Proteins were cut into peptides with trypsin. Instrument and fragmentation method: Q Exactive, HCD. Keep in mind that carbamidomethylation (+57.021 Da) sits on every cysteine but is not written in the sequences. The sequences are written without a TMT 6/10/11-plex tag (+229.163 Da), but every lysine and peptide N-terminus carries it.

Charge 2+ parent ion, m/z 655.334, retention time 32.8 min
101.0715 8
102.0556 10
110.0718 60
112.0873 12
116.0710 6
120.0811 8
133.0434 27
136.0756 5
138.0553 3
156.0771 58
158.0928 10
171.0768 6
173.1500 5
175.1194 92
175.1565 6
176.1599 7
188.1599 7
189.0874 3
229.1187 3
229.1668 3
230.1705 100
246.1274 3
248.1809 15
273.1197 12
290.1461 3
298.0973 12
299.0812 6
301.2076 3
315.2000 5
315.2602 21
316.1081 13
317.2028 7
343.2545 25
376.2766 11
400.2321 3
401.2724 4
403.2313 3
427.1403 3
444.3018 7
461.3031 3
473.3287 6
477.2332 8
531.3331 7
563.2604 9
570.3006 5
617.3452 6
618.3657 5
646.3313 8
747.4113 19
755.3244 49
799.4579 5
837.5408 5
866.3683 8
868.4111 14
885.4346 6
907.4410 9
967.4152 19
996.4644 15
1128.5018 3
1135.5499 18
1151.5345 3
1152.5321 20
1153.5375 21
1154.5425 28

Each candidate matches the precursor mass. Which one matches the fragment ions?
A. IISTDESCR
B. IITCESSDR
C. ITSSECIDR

Candidate C. Matched b and y ions: 4 for A, 5 for B and 13 for C.

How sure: high, 99%
Peak assignments:
175.1194: y1
290.1461: y2
403.2313: y3
563.2604: y4
866.3683: y7
967.4152: y8
343.2545: b1
444.3018: b2
531.3331: b3
618.3657: b4
747.4113: b5
907.4410: b6
1135.5499: b8
158.0928: y1-NH3
273.1197: y2-NH3
315.2602: a1
646.3313: precursor-H2O²⁺
102.0556: E immonium
112.0873: R-NH3 immonium
133.0434: C(cam) immonium
230.1705: cleaved tag